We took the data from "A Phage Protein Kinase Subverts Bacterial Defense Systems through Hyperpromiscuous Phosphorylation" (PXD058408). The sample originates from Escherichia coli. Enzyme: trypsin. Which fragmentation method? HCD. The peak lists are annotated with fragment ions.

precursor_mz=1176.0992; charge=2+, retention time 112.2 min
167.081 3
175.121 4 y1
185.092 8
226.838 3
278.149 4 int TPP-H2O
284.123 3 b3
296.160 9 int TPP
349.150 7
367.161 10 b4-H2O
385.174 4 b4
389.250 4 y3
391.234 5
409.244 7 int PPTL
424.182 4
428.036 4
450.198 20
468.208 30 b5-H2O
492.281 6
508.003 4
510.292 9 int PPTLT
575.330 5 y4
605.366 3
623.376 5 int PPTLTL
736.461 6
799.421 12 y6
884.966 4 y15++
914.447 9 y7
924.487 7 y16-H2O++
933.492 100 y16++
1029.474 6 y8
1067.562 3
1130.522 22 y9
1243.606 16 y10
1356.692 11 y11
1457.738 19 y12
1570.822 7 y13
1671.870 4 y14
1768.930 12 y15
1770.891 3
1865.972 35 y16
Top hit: (pyro)-QATTTPPTLTLITDDSHWTLR
Chance of being right: 0.99
Alternatives: nothing close
Modifications: cyclisation to pyroglutamate on the N-terminus
Bond coverage: 16 of 20
Protein: Exopolyphosphatase (ppx, P0AFL8)
Protein positions: 450-470
Measured neutral mass: 2350.184 Da
Order taken from the database: Q1-T3, S16-H17, T19-L20